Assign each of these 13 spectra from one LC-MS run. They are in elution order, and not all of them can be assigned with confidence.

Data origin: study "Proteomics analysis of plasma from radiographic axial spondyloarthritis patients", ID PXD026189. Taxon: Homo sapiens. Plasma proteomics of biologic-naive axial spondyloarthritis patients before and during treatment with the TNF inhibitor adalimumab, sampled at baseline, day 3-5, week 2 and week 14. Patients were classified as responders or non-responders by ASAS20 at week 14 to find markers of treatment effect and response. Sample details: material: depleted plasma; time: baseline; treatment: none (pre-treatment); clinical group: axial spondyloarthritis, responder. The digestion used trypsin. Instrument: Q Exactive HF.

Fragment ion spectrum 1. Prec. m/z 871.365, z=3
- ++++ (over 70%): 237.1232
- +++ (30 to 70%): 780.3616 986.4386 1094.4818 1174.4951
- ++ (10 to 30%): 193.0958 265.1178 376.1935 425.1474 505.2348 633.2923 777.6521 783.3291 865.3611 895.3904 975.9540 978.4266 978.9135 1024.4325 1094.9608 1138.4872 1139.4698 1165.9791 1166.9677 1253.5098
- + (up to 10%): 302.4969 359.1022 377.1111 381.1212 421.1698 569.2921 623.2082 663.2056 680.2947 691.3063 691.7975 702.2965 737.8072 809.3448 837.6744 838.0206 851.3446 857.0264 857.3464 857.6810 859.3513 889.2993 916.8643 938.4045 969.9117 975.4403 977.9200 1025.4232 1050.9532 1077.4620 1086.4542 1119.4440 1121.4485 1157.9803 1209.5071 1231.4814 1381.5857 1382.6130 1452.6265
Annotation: a2 at 237.1232 | b2 at 265.1178 | y3 at 376.1935 | b3 at 425.1474 | y4 at 505.2348 | int PEKVD at 569.2921 | y5 at 633.2923 | b5 at 663.2056 | b11^2+ at 680.2947 | y11^2+ at 691.3063 | b12^2+ at 737.8072 | y6 at 780.3616 | y19^3+ at 783.3291 | b14^2+ at 859.3513 | precursor-18^3+ at 865.3611 | b7 at 889.2993 | y7 at 895.3904 | b15^2+ at 916.8643 | y16^2+ at 975.4403 | y8 at 1024.4325 | y17^2+ at 1050.9532 | y18^2+ at 1094.4818 | y9-17 at 1121.4485 | y9 at 1138.4872 | y19-17^2+ at 1165.9791 | y19^2+ at 1174.4951 | b10 at 1231.4814 | y10 at 1253.5098 | y11 at 1381.5857
Rank 1: TYC(cam)SEPEKVDKDNEDFQESNR with a sodium ion in place of a proton (+21.982 Da); the site is not settled, probability 90%

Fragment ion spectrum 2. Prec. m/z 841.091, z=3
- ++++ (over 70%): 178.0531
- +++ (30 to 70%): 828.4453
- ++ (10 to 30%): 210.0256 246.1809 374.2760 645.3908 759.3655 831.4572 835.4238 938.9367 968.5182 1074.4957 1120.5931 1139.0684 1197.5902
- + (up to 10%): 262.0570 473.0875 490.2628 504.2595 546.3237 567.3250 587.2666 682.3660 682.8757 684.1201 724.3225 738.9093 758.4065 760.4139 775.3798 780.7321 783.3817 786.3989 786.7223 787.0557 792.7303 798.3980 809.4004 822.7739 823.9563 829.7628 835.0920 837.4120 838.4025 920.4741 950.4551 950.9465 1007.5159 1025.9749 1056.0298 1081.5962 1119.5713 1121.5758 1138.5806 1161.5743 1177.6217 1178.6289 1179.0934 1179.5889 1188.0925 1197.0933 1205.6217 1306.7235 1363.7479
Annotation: no ion series assigned
Rank 1: not identified

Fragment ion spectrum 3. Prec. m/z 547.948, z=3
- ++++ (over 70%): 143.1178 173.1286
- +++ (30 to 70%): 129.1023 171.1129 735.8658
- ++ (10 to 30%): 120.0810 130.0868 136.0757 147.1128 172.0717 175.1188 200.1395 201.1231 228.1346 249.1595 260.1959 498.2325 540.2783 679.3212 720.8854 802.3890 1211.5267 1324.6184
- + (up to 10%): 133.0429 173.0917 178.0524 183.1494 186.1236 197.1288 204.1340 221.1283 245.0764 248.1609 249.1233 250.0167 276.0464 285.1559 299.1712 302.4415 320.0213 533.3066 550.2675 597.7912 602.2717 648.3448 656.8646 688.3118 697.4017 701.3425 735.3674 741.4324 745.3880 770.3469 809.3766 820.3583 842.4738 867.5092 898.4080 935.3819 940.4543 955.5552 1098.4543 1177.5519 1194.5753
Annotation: y1-18 at 129.1023 | y1-17 at 130.0868 | y1 at 147.1128 | a2 at 173.0917 | y2-18 at 186.1236 | y2 at 204.1340 | y12^2+ at 720.8854 | b11 at 1324.6184
Rank 1: EAM(ox)QRIHDRGNIGK at M+1, probability 75%

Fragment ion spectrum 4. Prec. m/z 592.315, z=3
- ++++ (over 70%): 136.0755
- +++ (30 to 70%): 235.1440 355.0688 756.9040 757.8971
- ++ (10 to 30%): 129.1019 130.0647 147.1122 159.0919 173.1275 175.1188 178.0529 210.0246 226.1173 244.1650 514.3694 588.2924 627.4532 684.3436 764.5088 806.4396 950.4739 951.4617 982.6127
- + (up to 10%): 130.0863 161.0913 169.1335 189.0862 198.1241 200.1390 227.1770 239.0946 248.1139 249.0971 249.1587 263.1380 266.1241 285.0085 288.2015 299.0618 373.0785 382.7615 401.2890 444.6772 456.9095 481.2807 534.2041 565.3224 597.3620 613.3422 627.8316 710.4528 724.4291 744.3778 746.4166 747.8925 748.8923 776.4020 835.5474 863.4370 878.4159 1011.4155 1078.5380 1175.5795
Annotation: imm. Y at 136.0755 | y1 at 175.1188 | a2 at 235.1440 | b2 at 263.1380 | y2 at 288.2015 | y6^2+ at 382.7615 | y3 at 401.2890 | y4 at 514.3694 | y5 at 627.4532 | b13^2+ at 744.3778 | y13-18^2+ at 747.8925 | y13^2+ at 756.9040 | y6 at 764.5088 | y14^2+ at 806.4396 | y7 at 835.5474 | y8 at 982.6127 | b9 at 1011.4155
Rank 1: YVGGQEHFAHLLILR plus a sodium ion in place of a proton (+21.982 Da), site not determined, probability 90%

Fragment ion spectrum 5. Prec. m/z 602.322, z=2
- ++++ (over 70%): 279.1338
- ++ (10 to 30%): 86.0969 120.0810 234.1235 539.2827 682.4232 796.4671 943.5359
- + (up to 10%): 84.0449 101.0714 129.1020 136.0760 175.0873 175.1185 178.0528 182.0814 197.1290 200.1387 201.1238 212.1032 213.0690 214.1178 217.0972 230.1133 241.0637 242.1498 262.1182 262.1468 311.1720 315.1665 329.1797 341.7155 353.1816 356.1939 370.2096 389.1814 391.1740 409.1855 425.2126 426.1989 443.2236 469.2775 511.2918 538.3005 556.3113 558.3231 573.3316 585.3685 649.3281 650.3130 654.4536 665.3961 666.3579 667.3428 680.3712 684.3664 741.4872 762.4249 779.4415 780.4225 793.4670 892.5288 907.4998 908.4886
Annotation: imm. Q-17 at 84.0449 | imm. L/I at 86.0969 | a1 at 101.0714 | imm. Y at 136.0760 | y1 at 182.0814 | int TV at 201.1238 | b2-18 at 212.1032 | int VN at 214.1178 | b2 at 230.1133 | int LQ at 242.1498 | y2 at 279.1338 | b3-18 at 311.1720 | int TVN at 315.1665 | b3 at 329.1797 | int NLQ at 356.1939 | int QLQ at 370.2096 | y3-18 at 389.1814 | b4-18 at 425.2126 | b4-17 at 426.1989 | b4 at 443.2236 | int NLQL at 469.2775 | b5-18 at 538.3005 | b5-17 at 539.2827 | b5 at 556.3113 | b6-18 at 666.3579 | b6-17 at 667.3428 | b6 at 684.3664 | b7-18 at 779.4415 | b7-17 at 780.4225 | b8-18 at 907.4998 | b8-17 at 908.4886
Rank 1: QTVNLQLQPY, probability 99%

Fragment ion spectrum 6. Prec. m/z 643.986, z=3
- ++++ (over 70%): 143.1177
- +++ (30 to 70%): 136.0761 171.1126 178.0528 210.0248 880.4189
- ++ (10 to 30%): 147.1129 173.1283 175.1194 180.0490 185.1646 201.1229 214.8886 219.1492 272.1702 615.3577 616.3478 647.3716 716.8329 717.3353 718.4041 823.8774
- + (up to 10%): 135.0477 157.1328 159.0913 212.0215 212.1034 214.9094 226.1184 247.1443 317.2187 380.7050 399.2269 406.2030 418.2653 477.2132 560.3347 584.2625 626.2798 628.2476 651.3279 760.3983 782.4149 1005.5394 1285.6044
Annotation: a2 at 143.1177 | y1 at 147.1129 | b2 at 171.1126 | y4-17^2+ at 201.1229 | int VF-28 at 219.1492 | int VF at 247.1443 | y3 at 317.2187 | b4 at 399.2269 | y4 at 418.2653 | y6 at 560.3347 | y7 at 647.3716 | y14^2+ at 716.8329 | y8 at 718.4041 | y16^2+ at 823.8774 | y17^2+ at 880.4189 | y13 at 1285.6044
Rank 1: AVLDVFEEGTEASAATAVK with a sodium ion in place of a proton (+21.982 Da); the site is not settled, probability 90%

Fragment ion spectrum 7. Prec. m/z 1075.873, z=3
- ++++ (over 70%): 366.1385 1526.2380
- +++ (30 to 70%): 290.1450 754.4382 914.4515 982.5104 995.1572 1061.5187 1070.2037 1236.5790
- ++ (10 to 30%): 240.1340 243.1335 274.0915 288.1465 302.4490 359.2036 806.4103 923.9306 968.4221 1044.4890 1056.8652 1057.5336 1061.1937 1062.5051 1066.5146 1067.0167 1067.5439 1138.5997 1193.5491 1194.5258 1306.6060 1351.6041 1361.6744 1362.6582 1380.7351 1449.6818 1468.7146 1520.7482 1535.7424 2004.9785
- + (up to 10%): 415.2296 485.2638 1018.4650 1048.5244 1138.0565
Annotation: b2 at 243.1335 | y4^2+ at 288.1465 | y2 at 290.1450 | b4 at 485.2638 | b6 at 754.4382 | y25^3+ at 995.1572 | y17^2+ at 1044.4890 | precursor-17^3+ at 1070.2037 | b10 at 1138.5997 | y9-17 at 1193.5491 | y21^2+ at 1236.5790 | y11-17 at 1351.6041 | y23-17^2+ at 1362.6582 | b12 at 1380.7351 | y12-18 at 1449.6818 | b25^2+ at 1468.7146 | b26^2+ at 1526.2380
Rank 1: LELELRPTGEIEQYSVSATYELQ(deam)REDR, probability 80%; LELELRPTGEIEQ(deam)YSVSATYELQREDR, probability 5%
Positional isomers that this scan does not fully resolve.

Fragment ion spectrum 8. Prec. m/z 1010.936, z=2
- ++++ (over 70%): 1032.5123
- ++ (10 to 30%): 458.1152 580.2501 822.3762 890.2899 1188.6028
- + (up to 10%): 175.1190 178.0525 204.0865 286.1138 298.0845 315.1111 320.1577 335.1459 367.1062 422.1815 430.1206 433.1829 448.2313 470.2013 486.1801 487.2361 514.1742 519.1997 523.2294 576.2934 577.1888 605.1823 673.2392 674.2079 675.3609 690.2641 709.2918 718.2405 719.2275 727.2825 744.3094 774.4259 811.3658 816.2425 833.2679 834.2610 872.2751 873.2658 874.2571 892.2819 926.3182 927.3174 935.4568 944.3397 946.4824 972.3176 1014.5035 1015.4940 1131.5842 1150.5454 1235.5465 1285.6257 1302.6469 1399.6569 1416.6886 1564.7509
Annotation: y1 at 175.1190 | int NNG at 286.1138 | b3 at 298.0845 | int GPC(cam) at 315.1111 | y2 at 335.1459 | y3 at 422.1815 | a4 at 430.1206 | int FNNG at 433.1829 | b4 at 458.1152 | int PC(cam)FN at 519.1997 | y4 at 523.2294 | a5 at 577.1888 | y5 at 580.2501 | b5 at 605.1823 | int PC(cam)FNNG at 690.2641 | y6 at 709.2918 | b6 at 719.2275 | b7-17 at 816.2425 | y7 at 822.3762 | b7 at 833.2679 | b8-18 at 872.2751 | b8-17 at 873.2658 | b8 at 890.2899 | y8 at 935.4568 | y9-18 at 1014.5035 | y9-17 at 1015.4940 | y9 at 1032.5123 | y10 at 1131.5842 | y11 at 1188.6028 | y12-17 at 1285.6257 | y12 at 1302.6469 | y13-17 at 1399.6569 | y13 at 1416.6886
Rank 1: C(pyrocam)GPC(cam)FNNGVPILEGTSC(cam)R, probability 70%

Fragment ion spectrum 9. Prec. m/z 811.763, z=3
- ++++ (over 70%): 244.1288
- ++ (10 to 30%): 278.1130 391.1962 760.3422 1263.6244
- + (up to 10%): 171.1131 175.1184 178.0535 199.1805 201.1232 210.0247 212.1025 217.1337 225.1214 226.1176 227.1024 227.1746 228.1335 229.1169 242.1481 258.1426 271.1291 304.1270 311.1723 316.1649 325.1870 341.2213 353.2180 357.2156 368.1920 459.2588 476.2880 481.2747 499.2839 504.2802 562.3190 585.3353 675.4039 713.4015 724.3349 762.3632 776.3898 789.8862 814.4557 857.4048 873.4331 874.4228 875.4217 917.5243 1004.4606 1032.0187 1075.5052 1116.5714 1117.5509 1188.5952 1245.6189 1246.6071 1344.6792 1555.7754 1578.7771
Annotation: int LG at 171.1131 | int IL-28 at 199.1805 | y2-18 at 226.1176 | y2-17 at 227.1024 | int IL at 227.1746 | int NI at 228.1335 | int ALG at 242.1481 | y2 at 244.1288 | int EK at 258.1426 | b2 at 278.1130 | int PFA at 316.1649 | y3 at 357.2156 | b3 at 391.1962 | a4 at 476.2880 | b4 at 504.2802 | int PFALGV at 585.3353 | b13^2+ at 789.8862 | b10-18 at 1245.6189 | b10-17 at 1246.6071 | b10 at 1263.6244 | b13 at 1578.7771
Rank 1: YNILPEKEEFPFALGVQTLPQ, probability 90%

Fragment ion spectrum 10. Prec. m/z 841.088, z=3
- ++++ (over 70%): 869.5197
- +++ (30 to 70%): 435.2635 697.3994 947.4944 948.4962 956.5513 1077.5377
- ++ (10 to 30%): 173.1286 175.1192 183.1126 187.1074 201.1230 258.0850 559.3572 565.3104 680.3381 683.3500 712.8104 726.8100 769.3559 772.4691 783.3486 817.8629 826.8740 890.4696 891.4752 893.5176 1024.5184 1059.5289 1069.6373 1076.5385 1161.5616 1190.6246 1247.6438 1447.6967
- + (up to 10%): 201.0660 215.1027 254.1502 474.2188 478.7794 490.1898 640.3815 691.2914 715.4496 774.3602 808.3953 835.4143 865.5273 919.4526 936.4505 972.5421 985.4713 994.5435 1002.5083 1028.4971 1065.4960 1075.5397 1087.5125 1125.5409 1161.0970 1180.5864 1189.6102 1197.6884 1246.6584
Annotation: a2 at 173.1286 | y1 at 175.1192 | b2-18 at 183.1126 | b2 at 201.1230 | b3-18 at 254.1502 | y9^2+ at 435.2635 | b5 at 474.2188 | y10^2+ at 478.7794 | y5 at 559.3572 | y7 at 715.4496 | y8 at 772.4691 | precursor-17^3+ at 835.4143 | y9 at 869.5197 | y19^2+ at 919.4526 | y10 at 956.5513 | y21^2+ at 1024.5184 | y11 at 1069.6373 | y23^2+ at 1125.5409 | y13 at 1197.6884
Rank 1: VTASDPLDTLGSEGALSPGGVASLLR and a calcium ion in place of two protons (+37.947 Da), position not fixed by the fragments, probability 40%

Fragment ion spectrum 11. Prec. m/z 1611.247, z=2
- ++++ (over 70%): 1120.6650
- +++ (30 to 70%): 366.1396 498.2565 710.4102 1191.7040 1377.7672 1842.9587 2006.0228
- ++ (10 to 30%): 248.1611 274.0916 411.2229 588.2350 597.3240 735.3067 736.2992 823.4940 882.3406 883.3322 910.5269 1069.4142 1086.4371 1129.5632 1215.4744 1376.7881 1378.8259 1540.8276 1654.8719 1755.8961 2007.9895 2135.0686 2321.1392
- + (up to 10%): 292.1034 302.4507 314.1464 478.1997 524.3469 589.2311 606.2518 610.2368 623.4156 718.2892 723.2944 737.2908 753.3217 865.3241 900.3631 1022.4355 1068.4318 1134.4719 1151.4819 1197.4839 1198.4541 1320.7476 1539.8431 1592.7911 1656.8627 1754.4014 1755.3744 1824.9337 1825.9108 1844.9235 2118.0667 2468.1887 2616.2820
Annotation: y2 at 248.1611 | int ANQ at 314.1464 | y3 at 411.2229 | b4 at 478.1997 | y4 at 498.2565 | int PLSLL at 524.3469 | b5-18 at 588.2350 | b5-17 at 589.2311 | y5 at 597.3240 | b5 at 606.2518 | int FM(ox)WE at 610.2368 | int PLSLLV at 623.4156 | y6 at 710.4102 | b6-18 at 735.3067 | b6-17 at 736.2992 | b6 at 753.3217 | y7 at 823.4940 | b7-18 at 882.3406 | b7-17 at 883.3322 | b7 at 900.3631 | y8 at 910.5269 | b8-64 at 1022.4355 | b8-18 at 1068.4318 | b8-17 at 1069.4142 | b8 at 1086.4371 | y10 at 1120.6650 | b9-64 at 1151.4819 | y11 at 1191.7040 | b9-18 at 1197.4839 | b9-17 at 1198.4541 | b9 at 1215.4744 | y12 at 1320.7476 | y13 at 1377.7672 | y14 at 1540.8276 | y15 at 1654.8719 | y16 at 1755.8961 | y17-18 at 1824.9337 | y17-17 at 1825.9108 | y17 at 1842.9587 | y18 at 2006.0228 | y19 at 2135.0686 | y20 at 2321.1392 | y21 at 2468.1887
Rank 1: EYANQFM(ox)WEYSTNYGQ(deam)APLSLLVSYTK at M+1, probability 90%

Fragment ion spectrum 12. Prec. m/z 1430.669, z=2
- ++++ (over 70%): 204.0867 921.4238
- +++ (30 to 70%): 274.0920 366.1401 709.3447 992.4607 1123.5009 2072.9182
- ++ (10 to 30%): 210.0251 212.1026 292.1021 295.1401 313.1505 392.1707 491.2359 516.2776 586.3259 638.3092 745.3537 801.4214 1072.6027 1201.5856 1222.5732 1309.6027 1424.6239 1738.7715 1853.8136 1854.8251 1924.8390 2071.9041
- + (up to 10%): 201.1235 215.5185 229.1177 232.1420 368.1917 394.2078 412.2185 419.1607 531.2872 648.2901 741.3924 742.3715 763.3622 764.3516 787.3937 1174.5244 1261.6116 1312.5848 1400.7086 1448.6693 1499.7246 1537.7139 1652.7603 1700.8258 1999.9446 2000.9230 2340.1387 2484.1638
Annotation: a2 at 201.1235 | int PN at 212.1026 | b2 at 229.1177 | y2 at 232.1420 | int PNT-18 at 295.1401 | int PNT at 313.1505 | y3 at 392.1707 | int PNTV at 412.2185 | y4 at 491.2359 | y5 at 638.3092 | y6 at 709.3447 | b7 at 787.3937 | y8 at 921.4238 | y9 at 992.4607 | y10 at 1123.5009 | y11 at 1222.5732 | y12 at 1309.6027 | y13 at 1424.6239 | y14 at 1537.7139 | y16 at 1738.7715 | y17 at 1853.8136 | y17 isotope at 1854.8251 | y18 at 1924.8390 | y19 at 2071.9041 | y19 isotope at 2072.9182
Rank 1: DIFPNTVFADSNIDSVMAPDAFVC(cam)GR at M+2, probability 99%

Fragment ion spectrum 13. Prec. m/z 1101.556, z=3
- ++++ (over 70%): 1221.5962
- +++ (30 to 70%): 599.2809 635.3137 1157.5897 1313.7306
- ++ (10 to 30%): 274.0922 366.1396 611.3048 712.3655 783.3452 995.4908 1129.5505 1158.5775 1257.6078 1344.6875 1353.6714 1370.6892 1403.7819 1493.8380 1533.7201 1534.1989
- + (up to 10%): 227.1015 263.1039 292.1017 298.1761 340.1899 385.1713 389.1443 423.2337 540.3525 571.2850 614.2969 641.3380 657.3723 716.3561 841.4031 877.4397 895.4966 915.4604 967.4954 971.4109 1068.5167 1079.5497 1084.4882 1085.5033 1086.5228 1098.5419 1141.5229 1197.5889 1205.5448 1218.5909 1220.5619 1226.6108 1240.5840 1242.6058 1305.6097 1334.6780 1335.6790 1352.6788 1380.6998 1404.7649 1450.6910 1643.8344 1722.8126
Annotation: int PLS at 298.1761 | int SWD at 389.1443 | int PLSWD at 599.2809 | y10^2+ at 611.3048 | int PLSWDI at 712.3655 | y12-18^2+ at 716.3561 | y6 at 783.3452 | b9-17 at 971.4109 | y8 at 995.4908 | b10-17 at 1084.4882 | b11-17 at 1141.5229 | y10-64 at 1157.5897 | y10 at 1221.5962 | b12-17 at 1240.5840 | b12 at 1257.6078 | y11 at 1334.6780 | y11 isotope at 1335.6790 | b13-18 at 1352.6788 | b13-17 at 1353.6714 | b13 at 1370.6892 | y14 at 1722.8126
Rank 1: QDSLSSQNQLGVLPLSWDIPELVNM(ox)GQW(kyn)K, probability 30%